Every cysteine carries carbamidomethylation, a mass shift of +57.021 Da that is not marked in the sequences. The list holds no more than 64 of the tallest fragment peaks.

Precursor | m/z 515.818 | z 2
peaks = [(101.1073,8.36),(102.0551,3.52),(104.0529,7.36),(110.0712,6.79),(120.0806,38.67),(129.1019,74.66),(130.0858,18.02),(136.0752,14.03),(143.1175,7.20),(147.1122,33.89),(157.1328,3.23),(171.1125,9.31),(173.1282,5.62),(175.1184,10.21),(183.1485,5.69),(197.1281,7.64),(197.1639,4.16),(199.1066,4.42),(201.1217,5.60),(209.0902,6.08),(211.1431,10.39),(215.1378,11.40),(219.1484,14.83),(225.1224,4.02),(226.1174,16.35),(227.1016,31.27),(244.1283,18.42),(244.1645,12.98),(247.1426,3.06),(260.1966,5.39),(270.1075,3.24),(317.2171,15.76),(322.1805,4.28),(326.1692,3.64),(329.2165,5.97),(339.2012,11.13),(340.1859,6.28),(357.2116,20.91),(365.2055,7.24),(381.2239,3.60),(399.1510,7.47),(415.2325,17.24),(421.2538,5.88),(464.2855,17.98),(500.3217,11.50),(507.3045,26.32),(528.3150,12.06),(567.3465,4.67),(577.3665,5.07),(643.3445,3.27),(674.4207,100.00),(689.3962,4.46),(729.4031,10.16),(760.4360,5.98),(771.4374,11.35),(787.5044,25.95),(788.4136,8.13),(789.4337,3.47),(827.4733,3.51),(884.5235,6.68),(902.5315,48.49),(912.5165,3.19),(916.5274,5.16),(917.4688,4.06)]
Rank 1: KDIPLFGIK - 99%
PTMs: none; Explained intensity: 74%; Backbone bonds with an ion: 8 of 8; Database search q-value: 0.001; Protein: Uncharacterized protein (AXG93_1862s1280, A0A176W7W6); Residues: 79-87; Order not shown by the fragments: none
What each peak is: 101.11 a1, 120.08 imm(F), 129.10 y1-H2O, 130.09 y1-NH3, 143.12 internal-GI-CO, 147.11 y1, 171.11 internal-GI, 183.15 internal-IP-CO, 211.14 internal-IP, 226.12 b2-H2O, 227.10 b2-NH3, 244.13 b2, 260.20 y2, 317.22 y3, 326.17 internal-DIP, 329.22 a3, 339.20 b3-H2O, 340.19 b3-NH3, 357.21 b3, 415.23 internal-PLFG, 464.29 y4, 507.30 parent-NH3++, 528.32 internal-PLFGI, 567.35 b5, 577.37 y5, 674.42 y6, 771.44 b7, 787.50 y7, 884.52 b8, 902.53 y8

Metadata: Taxon: Marchantia polymorpha. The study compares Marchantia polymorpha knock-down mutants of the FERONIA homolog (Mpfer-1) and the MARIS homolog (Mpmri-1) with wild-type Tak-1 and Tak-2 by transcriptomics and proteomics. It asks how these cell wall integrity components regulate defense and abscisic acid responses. Sample details: run type: fraction series; material: thallus with rhizoids; pooled conditions: Tak-1, Tak-2, Mpfer-1, Mpmri-1; extract: strong cation exchange fractionation; fraction: SCX fraction 8. Proteins were digested with trypsin. These are HCD spectra acquired on Q Exactive Plus.